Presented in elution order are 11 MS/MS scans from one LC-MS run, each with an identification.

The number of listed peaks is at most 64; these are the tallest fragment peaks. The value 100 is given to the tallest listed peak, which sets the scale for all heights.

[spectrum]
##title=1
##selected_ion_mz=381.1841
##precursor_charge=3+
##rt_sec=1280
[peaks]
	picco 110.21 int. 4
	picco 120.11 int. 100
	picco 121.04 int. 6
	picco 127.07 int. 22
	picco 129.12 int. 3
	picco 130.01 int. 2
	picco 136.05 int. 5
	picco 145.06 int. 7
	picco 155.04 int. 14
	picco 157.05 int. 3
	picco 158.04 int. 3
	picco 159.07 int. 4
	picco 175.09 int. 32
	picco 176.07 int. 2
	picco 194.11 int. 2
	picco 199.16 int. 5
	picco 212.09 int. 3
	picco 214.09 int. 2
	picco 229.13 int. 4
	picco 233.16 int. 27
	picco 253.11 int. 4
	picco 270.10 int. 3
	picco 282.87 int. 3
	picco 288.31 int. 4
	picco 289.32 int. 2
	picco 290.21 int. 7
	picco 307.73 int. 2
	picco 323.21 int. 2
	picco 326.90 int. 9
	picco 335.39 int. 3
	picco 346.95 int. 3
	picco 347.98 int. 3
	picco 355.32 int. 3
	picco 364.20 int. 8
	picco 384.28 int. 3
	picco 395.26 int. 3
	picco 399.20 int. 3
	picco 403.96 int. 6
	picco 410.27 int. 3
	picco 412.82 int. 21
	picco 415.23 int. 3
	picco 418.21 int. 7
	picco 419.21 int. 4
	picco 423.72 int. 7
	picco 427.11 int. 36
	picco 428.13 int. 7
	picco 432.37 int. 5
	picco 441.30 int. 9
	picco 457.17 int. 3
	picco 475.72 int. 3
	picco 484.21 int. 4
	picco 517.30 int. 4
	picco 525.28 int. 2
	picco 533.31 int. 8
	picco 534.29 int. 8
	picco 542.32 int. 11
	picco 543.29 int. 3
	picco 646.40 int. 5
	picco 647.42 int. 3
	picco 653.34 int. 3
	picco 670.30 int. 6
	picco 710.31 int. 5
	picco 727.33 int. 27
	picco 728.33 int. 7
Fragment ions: 175.09: y1 +R, 542.32: y4 +DHD, 670.30: y5 +Q, 727.33: y6 +G, 364.20: y6++, 412.82: y7++ +P, 441.30: y8++ +G, 415.23: b4, 233.16: a2, 427.11: y3 or b8++, 120.11: Imm-F, 543.29: y4 iso1, 728.33: y6 iso1
Assignment: FLGPGQDHDR
P(correct): 99%
Order not fixed by the main ion series: F1-L2, D7-D9

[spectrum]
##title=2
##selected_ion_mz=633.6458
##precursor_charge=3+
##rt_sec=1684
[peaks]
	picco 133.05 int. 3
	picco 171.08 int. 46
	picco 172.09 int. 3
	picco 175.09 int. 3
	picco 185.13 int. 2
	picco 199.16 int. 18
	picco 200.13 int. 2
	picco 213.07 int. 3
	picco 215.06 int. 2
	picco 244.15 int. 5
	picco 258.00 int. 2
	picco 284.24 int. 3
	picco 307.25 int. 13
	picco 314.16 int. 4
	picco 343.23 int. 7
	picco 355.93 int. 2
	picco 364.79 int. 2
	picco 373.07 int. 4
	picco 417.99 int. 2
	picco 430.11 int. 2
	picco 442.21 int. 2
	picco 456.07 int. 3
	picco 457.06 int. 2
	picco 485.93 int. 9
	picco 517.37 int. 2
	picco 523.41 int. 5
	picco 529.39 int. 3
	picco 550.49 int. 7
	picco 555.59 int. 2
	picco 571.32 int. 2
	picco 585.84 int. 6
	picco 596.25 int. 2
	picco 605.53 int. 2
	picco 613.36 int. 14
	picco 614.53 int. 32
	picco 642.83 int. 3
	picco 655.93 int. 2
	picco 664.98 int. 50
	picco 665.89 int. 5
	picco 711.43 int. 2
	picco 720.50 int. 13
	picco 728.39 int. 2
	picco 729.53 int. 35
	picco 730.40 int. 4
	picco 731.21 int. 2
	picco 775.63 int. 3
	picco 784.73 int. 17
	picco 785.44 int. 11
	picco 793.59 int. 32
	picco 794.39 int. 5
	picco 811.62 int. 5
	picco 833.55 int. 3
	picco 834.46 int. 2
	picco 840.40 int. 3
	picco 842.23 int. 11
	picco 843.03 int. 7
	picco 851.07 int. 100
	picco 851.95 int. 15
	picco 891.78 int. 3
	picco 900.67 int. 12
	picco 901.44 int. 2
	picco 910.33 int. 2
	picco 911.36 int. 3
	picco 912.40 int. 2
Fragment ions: 175.09: y1 +R, 343.23: y3 +PA, 613.36: y5 +NR, 307.25: y5++, 485.93: y8++ +LED, 550.49: y9++ +E, 585.84: y10++ +A, 614.53: y11++ +G, 664.98: y12++ +T, 729.53: y13++ +E, 793.59: y14++ +Q, 851.07: y15++ +D, 900.67: y16++ +V, 199.16: b2 +VV, 314.16: b3 +D, 442.21: b4 +Q, 571.32: b5 +E, 840.40: y7-NH3, 720.50: y13-H2O++, 171.08: a2, 784.73: y14-H2O++ or y14-NH3++, 842.23: y15-H2O++ or y15-NH3++
Assignment: VVDQETGAELEDNRPAR
P(correct): 99%
Order not fixed by the main ion series: L10-D12, N13-R14, P15-A16

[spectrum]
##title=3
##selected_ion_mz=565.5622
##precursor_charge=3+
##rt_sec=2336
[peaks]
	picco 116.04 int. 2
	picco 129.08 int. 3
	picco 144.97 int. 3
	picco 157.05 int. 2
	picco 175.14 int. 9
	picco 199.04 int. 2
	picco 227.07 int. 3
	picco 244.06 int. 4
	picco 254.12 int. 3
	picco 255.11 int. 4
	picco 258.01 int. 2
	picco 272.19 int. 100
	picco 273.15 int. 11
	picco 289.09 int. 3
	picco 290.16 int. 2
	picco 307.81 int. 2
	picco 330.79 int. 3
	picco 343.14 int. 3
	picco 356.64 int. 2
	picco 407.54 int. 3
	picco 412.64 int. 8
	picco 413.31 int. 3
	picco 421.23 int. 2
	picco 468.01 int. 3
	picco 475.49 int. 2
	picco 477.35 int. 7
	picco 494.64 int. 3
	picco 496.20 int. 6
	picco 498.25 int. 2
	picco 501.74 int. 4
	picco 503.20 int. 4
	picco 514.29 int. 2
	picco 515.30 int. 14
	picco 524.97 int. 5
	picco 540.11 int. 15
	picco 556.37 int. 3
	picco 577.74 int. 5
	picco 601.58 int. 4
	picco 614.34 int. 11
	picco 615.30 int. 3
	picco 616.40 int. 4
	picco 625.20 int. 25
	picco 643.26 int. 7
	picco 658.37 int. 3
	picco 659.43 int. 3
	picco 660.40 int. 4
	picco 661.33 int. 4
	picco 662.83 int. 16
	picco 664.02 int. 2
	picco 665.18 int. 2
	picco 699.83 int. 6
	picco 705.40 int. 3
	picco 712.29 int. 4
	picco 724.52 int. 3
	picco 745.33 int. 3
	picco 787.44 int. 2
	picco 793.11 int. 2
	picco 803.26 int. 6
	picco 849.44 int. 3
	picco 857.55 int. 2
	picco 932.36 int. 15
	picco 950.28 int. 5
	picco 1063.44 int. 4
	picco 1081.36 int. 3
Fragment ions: 175.14: y1 +R, 272.19: y2 +P, 515.30: y4 +QD, 614.34: y5 +V, 745.33: y6 +M, 514.29: b4, 661.33: b5 +F, 950.28: b7 +C(+57.02)E, 1081.36: b8 +M, 712.29: b11++ +VQD, 255.11: y2-NH3, 498.25: y4-NH3, 496.20: b4-H2O, 643.26: b5-H2O, 803.26: b6-H2O, 932.36: b7-H2O, 615.30: y5 iso1
Assignment: EC(+57.02)SHFC(+57.02)EMVQDPR
P(correct): 99%
Order not fixed by the main ion series: E1-H4, C6-E7, Q10-D11

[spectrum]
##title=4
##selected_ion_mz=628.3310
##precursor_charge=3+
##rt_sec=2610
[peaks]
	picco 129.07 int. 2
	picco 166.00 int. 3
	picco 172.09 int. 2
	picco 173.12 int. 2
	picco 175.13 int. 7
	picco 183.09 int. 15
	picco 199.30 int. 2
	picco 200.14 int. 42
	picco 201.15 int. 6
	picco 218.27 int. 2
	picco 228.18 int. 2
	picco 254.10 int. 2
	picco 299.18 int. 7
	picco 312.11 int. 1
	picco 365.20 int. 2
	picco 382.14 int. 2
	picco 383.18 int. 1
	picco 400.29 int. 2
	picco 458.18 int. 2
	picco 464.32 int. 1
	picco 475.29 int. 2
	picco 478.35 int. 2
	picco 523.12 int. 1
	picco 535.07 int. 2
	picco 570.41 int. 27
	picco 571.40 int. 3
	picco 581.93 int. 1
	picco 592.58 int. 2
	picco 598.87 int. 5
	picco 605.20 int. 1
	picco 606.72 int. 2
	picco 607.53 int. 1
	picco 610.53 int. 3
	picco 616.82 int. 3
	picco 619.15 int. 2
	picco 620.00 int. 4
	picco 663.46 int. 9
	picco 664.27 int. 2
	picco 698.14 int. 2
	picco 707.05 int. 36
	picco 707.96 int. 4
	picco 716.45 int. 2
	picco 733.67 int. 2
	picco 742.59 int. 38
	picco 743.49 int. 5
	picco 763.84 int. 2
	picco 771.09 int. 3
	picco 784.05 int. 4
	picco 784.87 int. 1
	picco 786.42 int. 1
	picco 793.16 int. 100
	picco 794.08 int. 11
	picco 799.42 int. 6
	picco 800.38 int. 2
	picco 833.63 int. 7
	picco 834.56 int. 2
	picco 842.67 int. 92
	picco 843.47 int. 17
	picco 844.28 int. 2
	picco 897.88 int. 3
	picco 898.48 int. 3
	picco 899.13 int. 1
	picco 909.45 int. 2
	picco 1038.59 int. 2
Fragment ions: 175.13: y1 +R, 799.42: y9, 478.35: y10++ +R, 535.07: y11++ +L, 663.46: y14++ +ADA, 707.05: y15++ +S, 742.59: y16++ +A, 793.16: y17++ +T, 842.67: y18++ +V, 200.14: b2 +AQ, 299.18: b3 +V, 620.00: b13++, 784.05: y17-H2O++, 833.63: y18-H2O++, 183.09: b2-NH3, 570.41: y12++ or y6-H2O, 800.38: y9 iso1
Assignment: AQVTASADALRGPGIAGGDR
P(correct): 99%
Order not fixed by the main ion series: A1-Q2, A7-A9, G12-P13, G14-D19

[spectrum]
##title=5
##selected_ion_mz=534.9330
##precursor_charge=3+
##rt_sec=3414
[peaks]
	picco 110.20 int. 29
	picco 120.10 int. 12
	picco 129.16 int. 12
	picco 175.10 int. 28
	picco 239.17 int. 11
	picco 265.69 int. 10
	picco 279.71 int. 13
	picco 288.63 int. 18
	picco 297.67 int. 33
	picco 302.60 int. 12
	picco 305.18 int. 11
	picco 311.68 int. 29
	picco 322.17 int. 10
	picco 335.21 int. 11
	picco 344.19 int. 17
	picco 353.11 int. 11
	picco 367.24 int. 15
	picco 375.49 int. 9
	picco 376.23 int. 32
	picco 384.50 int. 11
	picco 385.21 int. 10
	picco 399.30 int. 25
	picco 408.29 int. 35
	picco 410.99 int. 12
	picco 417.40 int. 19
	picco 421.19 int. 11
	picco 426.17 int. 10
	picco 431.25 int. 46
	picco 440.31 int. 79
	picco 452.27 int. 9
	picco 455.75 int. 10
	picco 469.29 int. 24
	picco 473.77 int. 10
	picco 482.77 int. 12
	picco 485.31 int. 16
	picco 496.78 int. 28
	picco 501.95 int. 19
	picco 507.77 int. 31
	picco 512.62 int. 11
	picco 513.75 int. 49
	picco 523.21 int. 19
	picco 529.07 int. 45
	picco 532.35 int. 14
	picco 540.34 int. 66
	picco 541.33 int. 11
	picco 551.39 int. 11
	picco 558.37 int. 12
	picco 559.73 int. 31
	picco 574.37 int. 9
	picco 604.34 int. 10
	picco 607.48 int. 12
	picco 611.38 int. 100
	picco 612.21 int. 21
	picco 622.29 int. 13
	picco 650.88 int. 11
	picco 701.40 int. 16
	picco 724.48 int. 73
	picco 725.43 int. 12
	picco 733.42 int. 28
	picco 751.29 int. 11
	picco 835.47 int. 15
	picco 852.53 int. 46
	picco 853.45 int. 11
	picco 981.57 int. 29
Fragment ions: 175.10: y1 +R, 322.17: y2 +F, 469.29: y3 +F, 540.34: y4 +A, 611.38: y5 +A, 724.48: y6 +L, 852.53: y7 +Q, 981.57: y8 +E, 559.73: y9++ +H, 733.42: y12++ +TM(+15.99)V, 239.17: b2 +HT, 485.31: b4 +M(+15.99)V, 622.29: b5 +H, 311.68: b5++, 751.29: b6 +E, 376.23: b6++, 440.31: b7++ +Q, 496.78: b8++ +L, 532.35: b9++ +A, 305.18: y2-NH3, 452.27: y3-NH3, 835.47: y7-NH3, 604.34: b5-H2O, 431.25: b7-H2O++, 529.07: p-H2O+++, 110.20: Imm-H, 120.10: Imm-F, 541.33: y4 iso1, 612.21: y5 iso1, 725.43: y6 iso1, 853.45: y7 iso1
Assignment: HTM(+15.99)VHEQLAAFFR
P(correct): 99%
Order not fixed by the main ion series: M3-V4

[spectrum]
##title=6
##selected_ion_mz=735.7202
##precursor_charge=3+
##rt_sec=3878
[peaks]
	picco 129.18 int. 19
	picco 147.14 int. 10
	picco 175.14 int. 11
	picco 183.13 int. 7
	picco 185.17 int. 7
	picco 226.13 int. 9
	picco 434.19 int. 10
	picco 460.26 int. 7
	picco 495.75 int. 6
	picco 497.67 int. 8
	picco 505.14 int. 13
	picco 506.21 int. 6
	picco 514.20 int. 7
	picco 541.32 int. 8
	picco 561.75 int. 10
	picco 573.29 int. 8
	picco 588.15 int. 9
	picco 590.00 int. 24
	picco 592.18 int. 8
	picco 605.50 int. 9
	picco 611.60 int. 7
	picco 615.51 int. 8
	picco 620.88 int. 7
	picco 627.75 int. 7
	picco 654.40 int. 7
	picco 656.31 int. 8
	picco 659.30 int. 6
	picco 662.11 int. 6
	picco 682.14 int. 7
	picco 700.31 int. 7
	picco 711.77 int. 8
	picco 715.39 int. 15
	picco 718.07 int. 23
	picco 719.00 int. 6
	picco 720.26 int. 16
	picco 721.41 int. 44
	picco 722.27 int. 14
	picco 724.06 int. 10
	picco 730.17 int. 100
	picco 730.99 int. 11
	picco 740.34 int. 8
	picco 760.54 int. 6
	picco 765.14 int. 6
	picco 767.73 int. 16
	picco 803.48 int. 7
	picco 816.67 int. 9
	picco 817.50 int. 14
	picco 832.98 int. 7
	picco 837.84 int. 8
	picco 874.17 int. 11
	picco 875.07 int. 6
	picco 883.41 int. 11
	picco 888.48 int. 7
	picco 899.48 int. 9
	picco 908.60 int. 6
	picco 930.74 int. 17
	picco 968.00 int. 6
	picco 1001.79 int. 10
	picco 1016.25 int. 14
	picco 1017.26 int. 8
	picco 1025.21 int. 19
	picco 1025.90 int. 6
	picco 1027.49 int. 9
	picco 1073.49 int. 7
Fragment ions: 175.14: y1 +R, 588.15: y5, 590.00: y10++, 654.40: y11++ +E, 720.26: y12++ +M, 832.98: y14++ +PE, 883.41: y15++ +T, 1025.21: y18++ +GII, 541.32: b5, 1027.49: b9, 514.20: b9++, 874.17: b15++, 899.48: y8-NH3, 129.18: a1, 1016.25: b18++ or y18-H2O++
Assignment: RGIITPEMEYVATRENLGR
P(correct): 99%
Order not fixed by the main ion series: G2-I4, P6-E7, Y10-R14, N16-G18

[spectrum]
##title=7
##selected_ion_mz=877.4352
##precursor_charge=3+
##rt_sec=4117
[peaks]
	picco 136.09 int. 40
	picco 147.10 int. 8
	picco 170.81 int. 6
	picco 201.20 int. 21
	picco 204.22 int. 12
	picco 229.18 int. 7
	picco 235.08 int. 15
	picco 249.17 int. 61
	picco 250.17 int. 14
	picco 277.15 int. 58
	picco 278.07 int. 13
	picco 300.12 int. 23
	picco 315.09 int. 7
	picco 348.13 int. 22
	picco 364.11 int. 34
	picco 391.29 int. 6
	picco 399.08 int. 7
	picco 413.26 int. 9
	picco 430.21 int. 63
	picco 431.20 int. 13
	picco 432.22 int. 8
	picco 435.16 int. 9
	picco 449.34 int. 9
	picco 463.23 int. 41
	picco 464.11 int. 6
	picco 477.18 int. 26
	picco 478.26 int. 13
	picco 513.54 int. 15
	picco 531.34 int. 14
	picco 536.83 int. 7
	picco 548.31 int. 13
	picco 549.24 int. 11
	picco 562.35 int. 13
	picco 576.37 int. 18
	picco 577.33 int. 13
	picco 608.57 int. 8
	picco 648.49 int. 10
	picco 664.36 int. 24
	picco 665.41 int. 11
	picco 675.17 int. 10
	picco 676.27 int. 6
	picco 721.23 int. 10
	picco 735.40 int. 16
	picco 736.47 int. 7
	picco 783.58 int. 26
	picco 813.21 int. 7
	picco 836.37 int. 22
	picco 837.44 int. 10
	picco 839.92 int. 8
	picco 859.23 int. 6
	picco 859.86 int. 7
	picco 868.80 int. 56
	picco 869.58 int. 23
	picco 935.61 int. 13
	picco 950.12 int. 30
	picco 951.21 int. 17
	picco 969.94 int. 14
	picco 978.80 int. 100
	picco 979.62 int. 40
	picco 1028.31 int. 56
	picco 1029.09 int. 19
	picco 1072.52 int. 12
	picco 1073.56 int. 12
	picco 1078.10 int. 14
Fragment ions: 147.10: y1 +K, 204.22: y2 +G, 430.21: y4 +PE, 664.36: y6 +PH, 735.40: y7 +A, 836.37: y8 +T, 935.61: y9 +V, 1072.52: y10 +H, 536.83: y10++, 783.58: y15++, 868.80: y17++ +GL, 950.12: y18++ +Y, 978.80: y19++ +G, 1028.31: y20++ +V, 277.15: b2 +IY, 348.13: b3 +A, 477.18: b4 +E, 576.37: b5 +V, 315.09: y3-H2O, 249.17: a2, 548.31: a5, 136.09: Imm-Y, 431.20: y4 iso1, 665.41: y6 iso1, 736.47: y7 iso1, 837.44: y8 iso1
Assignment: IYAEVVGYGLSGDAYHVTAPHPEGK
P(correct): 99%
Order not fixed by the main ion series: I1-Y2, G9-L10, S11-Y15, P20-H21, P22-E23

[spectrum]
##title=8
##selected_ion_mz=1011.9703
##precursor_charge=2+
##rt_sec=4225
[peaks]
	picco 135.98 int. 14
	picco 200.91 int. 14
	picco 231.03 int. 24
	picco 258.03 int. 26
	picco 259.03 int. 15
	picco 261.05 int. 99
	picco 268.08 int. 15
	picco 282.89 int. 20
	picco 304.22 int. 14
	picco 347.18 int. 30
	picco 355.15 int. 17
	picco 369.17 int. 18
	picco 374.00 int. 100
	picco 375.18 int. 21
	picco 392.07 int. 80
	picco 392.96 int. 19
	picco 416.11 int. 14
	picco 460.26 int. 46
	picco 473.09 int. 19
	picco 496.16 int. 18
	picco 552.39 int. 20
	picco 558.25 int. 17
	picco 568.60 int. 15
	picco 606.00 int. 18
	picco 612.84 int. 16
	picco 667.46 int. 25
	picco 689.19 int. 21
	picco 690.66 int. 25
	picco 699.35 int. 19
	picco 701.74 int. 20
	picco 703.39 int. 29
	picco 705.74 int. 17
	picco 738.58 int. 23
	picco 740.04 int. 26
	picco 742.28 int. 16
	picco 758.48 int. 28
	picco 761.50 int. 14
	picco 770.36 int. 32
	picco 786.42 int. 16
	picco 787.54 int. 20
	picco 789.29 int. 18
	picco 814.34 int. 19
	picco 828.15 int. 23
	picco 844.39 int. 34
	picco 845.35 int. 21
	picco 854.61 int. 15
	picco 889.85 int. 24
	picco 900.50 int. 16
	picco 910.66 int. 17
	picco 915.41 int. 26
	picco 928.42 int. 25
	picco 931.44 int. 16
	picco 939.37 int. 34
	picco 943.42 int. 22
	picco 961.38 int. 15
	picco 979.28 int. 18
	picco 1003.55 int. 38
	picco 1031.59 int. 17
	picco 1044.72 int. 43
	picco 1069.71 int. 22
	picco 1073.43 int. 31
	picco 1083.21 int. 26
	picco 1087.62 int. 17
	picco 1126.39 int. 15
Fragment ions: 347.18: y3 +AEK, 460.26: y4 +L, 787.54: y7 +DLV, 844.39: y8 +G, 915.41: y9 +A, 1044.72: y10 +E, 558.25: y11++ +A, 261.05: b2 +EM, 392.07: b3 +M, 979.28: b10, 770.36: y7-NH3, 374.00: b3-H2O, 473.09: b4-H2O, 961.38: b10-H2O, 375.18: b3-H2O iso1, 392.96: b3 iso1, 845.35: y8 iso1
Assignment: EMMVSDTGGAEAGDLVLAEK
P(correct): 90%
Order not fixed by the main ion series: E1-M2, V4-G9, D14-V16, A18-K20

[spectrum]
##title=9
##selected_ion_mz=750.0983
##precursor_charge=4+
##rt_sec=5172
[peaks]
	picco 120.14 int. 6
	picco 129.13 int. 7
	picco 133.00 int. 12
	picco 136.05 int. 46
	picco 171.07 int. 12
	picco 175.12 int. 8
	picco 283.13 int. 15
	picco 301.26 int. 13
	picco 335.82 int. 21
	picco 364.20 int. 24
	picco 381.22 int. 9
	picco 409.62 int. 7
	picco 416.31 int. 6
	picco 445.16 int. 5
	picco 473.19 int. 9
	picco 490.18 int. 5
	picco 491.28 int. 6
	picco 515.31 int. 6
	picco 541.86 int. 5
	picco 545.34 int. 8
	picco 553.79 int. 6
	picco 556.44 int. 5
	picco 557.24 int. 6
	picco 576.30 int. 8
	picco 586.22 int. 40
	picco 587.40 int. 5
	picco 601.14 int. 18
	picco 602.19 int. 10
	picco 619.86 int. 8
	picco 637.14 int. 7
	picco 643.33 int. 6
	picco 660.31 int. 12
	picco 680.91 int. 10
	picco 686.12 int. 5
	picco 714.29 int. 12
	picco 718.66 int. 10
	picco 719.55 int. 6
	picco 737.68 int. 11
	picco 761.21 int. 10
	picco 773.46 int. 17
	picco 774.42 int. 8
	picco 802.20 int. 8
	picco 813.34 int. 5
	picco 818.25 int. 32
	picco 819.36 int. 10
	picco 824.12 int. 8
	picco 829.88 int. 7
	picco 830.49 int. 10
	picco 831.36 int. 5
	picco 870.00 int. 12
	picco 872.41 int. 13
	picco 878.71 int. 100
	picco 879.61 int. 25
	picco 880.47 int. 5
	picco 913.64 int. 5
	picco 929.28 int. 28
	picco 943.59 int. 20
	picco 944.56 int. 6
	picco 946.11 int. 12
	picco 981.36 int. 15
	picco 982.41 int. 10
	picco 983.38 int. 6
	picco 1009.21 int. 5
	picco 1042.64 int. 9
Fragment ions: 175.12: y1 +R, 416.31: y3 +IK, 545.34: y4 +E, 660.31: y5 +D, 773.46: y6 +L, 872.41: y7 +V, 943.59: y8 +A, 1042.64: y9 +V, 680.91: y12++ +C(+57.02)SA, 737.68: y13++ +I, 829.88: y15++ +GQ, 878.71: y16++ +P, 586.22: y16+++, 929.28: y17++ +T, 619.86: y17+++, 1009.21: y18++ +C(+57.02), 473.19: b4, 601.14: b5 +Q, 301.26: b5++, 761.21: b6 +C(+57.02), 381.22: b6++, 818.25: b7 +G, 409.62: b7++, 981.36: b8 +Y, 643.33: y5-NH3, 445.16: a4, 136.05: Imm-Y, 774.42: y6 iso1, 944.56: y8 iso1, 982.41: b8 iso1
Assignment: HDGYQC(+57.02)GYC(+57.02)TPGQIC(+57.02)SAVAVLDEIKR
P(correct): 99%
Order not fixed by the main ion series: H1-Y4, G12-Q13, C15-A17, I24-K25

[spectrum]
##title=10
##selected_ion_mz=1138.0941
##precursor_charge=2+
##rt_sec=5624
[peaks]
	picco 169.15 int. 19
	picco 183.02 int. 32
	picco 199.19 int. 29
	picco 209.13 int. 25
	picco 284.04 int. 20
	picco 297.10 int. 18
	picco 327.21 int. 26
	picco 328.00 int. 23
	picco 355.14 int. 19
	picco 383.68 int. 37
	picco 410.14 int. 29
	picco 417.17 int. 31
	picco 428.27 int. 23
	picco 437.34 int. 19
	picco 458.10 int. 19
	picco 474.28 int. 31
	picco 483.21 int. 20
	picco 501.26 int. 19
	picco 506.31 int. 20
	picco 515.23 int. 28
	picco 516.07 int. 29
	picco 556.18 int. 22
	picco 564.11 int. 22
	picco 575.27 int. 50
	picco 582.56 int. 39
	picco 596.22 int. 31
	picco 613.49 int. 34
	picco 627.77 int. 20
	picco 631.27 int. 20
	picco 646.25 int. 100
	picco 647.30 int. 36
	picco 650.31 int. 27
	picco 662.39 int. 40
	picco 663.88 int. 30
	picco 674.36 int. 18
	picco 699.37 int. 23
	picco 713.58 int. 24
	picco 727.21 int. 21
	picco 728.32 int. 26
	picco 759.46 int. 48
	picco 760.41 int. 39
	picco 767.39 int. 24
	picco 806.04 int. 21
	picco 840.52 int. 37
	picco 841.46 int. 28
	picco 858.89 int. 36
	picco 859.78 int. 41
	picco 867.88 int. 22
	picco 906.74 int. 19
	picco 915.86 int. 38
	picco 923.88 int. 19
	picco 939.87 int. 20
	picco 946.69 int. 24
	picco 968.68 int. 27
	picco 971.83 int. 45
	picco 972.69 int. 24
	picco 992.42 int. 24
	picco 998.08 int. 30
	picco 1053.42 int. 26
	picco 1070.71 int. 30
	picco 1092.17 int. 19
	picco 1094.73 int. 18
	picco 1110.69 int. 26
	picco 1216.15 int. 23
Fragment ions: 417.17: y4, 474.28: y5 +G, 575.27: y6 +T, 646.25: y7 +A, 759.46: y8 +I, 971.83: y10 +LV, 1070.71: y11 +V, 284.04: b3 +LIG, 727.21: b8, 209.13: b2-H2O, 199.19: a2, 428.27: a5, 699.37: a8, 647.30: y7 iso1, 972.69: y10 iso1
Assignment: LIGDGGDVYEGEVLVIATGAQAK
P(correct): 90%
Order not fixed by the main ion series: L1-G3, D4-V8, Y9-E12, L14-V15, A20-K23

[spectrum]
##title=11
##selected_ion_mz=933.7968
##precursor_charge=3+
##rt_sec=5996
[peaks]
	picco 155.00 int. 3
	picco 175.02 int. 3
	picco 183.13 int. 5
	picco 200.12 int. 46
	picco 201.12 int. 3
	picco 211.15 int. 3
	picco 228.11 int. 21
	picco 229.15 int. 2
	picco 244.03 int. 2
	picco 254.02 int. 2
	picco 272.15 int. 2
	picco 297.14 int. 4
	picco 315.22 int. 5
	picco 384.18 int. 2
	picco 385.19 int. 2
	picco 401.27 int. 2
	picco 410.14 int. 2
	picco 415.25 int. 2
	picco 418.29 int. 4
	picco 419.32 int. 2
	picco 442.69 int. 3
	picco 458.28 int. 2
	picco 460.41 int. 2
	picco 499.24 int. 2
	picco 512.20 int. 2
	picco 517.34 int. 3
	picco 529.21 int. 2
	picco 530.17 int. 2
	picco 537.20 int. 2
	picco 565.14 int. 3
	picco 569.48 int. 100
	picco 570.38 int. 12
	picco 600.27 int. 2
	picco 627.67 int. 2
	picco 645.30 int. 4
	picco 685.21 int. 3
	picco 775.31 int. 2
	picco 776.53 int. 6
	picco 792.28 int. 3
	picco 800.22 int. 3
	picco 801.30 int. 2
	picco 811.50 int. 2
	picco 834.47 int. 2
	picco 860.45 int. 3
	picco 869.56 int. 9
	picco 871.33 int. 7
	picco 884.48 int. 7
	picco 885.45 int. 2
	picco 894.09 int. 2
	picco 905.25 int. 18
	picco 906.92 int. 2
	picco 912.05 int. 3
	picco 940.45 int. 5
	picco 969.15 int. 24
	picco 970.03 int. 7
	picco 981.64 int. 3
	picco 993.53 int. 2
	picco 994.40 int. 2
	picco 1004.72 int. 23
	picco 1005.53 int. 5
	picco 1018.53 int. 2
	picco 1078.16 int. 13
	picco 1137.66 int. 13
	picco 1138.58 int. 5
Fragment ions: 175.02: y1 +R, 401.27: y3 +LL, 884.48: y7, 1137.66: y9 +PR, 569.48: y9++, 776.53: y13++, 869.56: y15++ +AD, 905.25: y16++ +A, 940.45: y17++ +A, 969.15: y18++ +G, 1004.72: y19++ +A, 1078.16: y20++ +F, 228.11: b2 +NI, 315.22: b3 +S, 517.34: b5 +SD, 645.30: b6 +Q, 792.28: b7 +F, 860.45: y15-H2O++, 211.15: b2-NH3, 297.14: b3-H2O, 775.31: b7-NH3, 200.12: a2, 885.45: y7 iso1, 1138.58: y9 iso1
Assignment: NISSDQFAGAAADEVADPRPWAELLR
P(correct): 99%
Order not fixed by the main ion series: N1-I2, S4-D5, A12-D13, E14-D17, P18-R19, P20-E23

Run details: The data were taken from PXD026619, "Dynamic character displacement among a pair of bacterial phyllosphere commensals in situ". The study's record names Rhizobium sp. Leaf68 and Sphingomonas sp. Leaf257. Cleaved with trypsin. Spectra from Orbitrap Fusion, fragmentation method HCD. Expect fragment mass errors of up to 0.5 m/z.